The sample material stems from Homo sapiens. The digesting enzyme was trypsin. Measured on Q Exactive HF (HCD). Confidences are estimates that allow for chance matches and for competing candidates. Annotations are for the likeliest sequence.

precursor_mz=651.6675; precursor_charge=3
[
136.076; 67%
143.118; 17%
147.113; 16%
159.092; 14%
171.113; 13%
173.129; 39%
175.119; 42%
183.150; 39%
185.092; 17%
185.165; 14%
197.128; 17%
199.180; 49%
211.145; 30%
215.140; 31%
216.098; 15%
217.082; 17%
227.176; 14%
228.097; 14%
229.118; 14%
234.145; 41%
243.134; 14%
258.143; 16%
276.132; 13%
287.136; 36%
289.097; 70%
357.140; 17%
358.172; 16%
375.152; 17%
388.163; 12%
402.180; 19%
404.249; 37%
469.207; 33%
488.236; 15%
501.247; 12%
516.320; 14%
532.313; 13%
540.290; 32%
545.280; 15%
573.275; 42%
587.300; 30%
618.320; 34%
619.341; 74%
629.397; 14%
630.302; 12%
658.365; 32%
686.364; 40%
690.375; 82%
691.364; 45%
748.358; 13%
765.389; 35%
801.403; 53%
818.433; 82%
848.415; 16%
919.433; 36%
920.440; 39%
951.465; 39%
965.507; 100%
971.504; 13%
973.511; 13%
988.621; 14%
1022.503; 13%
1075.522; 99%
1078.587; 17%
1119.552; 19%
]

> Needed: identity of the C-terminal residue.
It is lysine (K).

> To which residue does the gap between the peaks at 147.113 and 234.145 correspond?
A difference of 87.032 is observed; it matches serine (S), residue mass 87.032.

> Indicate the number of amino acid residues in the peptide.
Peptide length = 18 residues.

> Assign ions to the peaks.
147.113 y1 | 234.145 y2 | 404.249 y4 | 532.313 y5 | 619.341 y6 | 690.375 y7 | 818.433 y8 | 965.507 y9 | 1078.587 y10 | 375.152 b4 | 488.236 b5 | 587.300 b6 | 258.143 y5-NH3 2+ | 801.403 y8-NH3 | 228.097 b3-H2O | 357.140 b4-H2O | 287.136 QAS internal | 358.172 ASQA internal | 388.163 VC(cam)Q internal | 402.180 C(cam)QL internal | 501.247 IVC(cam)Q internal

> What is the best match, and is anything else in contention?
ASSEIVC(cam)QLFQASQAVSK
Estimated confidence: 0.99
Not ruled out: none